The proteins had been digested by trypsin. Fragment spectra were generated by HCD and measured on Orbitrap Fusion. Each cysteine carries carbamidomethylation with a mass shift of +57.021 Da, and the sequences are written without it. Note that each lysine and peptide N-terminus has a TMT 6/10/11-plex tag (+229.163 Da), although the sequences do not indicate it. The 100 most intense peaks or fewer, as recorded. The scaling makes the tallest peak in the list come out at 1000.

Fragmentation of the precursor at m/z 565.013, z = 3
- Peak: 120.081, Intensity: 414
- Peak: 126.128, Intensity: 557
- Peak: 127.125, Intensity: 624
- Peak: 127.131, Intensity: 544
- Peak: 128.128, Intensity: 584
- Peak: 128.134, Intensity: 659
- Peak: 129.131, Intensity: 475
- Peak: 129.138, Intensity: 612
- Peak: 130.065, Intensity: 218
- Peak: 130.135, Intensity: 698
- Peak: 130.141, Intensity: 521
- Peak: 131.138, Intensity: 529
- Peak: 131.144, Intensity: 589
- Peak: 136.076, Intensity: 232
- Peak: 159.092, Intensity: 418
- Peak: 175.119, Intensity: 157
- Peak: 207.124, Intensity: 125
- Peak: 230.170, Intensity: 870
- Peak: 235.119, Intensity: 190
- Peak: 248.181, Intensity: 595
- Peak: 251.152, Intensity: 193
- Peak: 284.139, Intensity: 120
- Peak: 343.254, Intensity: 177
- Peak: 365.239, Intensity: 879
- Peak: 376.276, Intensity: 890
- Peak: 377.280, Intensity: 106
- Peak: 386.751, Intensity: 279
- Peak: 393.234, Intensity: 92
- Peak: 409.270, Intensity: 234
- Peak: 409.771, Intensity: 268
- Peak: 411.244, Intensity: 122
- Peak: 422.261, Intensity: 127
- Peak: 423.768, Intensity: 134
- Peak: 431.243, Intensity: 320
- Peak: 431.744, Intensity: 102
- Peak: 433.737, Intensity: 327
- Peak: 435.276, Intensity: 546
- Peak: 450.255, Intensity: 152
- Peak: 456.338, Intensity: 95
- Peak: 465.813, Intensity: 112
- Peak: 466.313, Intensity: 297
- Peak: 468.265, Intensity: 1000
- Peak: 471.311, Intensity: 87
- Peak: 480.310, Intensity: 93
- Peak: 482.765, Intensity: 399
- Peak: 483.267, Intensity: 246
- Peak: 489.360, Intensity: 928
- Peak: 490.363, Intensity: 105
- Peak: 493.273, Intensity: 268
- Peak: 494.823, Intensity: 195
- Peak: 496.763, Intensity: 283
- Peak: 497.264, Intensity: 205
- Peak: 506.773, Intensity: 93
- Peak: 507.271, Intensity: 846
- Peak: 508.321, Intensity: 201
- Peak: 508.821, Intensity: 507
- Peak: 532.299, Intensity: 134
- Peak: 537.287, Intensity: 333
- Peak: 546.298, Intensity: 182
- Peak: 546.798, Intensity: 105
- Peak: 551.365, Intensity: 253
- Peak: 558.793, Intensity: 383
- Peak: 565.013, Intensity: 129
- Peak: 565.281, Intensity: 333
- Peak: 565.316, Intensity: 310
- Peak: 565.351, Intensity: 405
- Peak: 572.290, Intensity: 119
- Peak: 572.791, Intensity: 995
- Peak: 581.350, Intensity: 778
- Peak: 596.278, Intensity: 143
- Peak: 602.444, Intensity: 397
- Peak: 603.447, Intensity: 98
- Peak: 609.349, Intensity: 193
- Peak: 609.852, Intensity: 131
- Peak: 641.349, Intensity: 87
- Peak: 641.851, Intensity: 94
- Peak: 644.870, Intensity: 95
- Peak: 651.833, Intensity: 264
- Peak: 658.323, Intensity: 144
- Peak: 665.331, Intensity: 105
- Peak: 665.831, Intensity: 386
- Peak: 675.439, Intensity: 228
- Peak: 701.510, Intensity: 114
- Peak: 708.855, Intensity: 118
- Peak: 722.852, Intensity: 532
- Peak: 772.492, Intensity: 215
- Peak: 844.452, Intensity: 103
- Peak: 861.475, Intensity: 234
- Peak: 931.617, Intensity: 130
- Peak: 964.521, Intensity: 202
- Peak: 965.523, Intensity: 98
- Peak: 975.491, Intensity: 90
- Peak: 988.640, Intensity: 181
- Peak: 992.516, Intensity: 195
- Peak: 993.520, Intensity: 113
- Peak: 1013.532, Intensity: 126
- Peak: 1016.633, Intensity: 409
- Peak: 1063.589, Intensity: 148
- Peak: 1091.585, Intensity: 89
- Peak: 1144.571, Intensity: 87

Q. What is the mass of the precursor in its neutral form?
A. The value is 1692.017 Da, the product of (m/z − 1.00728) and 3.

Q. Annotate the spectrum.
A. 120.08 immonium F; 126.13 reporter; 127.13 reporter; 127.13 reporter; 128.13 reporter; 128.13 reporter; 129.13 reporter; 129.14 reporter; 130.14 reporter; 130.14 reporter; 131.14 reporter; 131.14 reporter; 230.17 tag ion; 251.15 b2++; 376.28 y1; 377.28 y1 isotope; 431.24 b6++; 431.74 b6++ isotope; 489.36 y2; 490.36 y2 isotope; 496.76 b7++; 497.26 b7++ isotope; 537.29 b8-H2O++; 546.30 b8++; 546.80 b8++ isotope; 565.01 parent+++; 602.44 y3; 603.45 y3 isotope; 701.51 y4; 844.45 b6-NH3; 861.48 b6; 964.52 a7; 965.52 a7 isotope; 975.49 b7-NH3; 992.52 b7; 993.52 b7 isotope; 1063.59 a8; 1091.59 b8

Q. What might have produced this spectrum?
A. {"RDVFGGMVLLK": "highly likely"}

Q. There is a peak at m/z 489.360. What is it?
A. m/z 489.360: y2, the last 2 residues (LK), charge 1+.